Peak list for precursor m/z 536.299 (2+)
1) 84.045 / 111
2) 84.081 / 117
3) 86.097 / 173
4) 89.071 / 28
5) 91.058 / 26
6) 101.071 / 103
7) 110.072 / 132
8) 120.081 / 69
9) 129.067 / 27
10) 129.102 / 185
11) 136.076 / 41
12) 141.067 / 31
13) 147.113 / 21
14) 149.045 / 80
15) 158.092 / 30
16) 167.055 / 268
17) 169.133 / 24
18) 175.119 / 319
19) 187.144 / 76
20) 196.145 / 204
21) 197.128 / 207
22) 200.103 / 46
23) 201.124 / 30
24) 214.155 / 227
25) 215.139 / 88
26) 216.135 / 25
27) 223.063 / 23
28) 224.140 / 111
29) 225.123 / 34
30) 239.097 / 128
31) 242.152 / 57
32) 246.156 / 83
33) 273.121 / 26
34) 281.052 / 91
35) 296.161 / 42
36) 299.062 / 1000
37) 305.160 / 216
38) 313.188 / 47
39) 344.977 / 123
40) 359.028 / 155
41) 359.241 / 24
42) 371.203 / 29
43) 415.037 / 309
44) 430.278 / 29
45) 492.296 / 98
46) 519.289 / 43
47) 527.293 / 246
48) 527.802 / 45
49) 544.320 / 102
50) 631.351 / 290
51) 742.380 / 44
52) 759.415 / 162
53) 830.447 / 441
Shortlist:
- QLAQSNAIAR (prob. 0.99)
Formula: C44H78N16O15 | Calculated monoisotopic mass: 1070.5833 Da | Explained intensity: 41% | Bonds covered: 8 of 9 | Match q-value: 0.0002 | Observed mass: 1070.583 Da | Residues the ladder does not order: Q1-L2
Fragment matches: 175.12 y1, 246.16 y2, 359.24 y3, 430.28 y4, 544.32 y5, 631.35 y6, 759.42 y7, 830.45 y8, 242.15 b2, 313.19 b3, 158.09 y1-NH3, 742.38 y7-NH3, 371.20 y7-H2O++, 224.14 b2-H2O, 225.12 b2-NH3, 296.16 b3-NH3, 101.07 a1, 214.16 a2, 527.29 precursor-H2O++, 273.12 int SNA, 84.05 imm Q-NH3, 86.10 imm L/I

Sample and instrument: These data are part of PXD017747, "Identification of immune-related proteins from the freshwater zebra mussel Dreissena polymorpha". The sample derives from Dreissena polymorpha. The protein sample was treated with trypsin for digestion. The instrument was Q Exactive HF.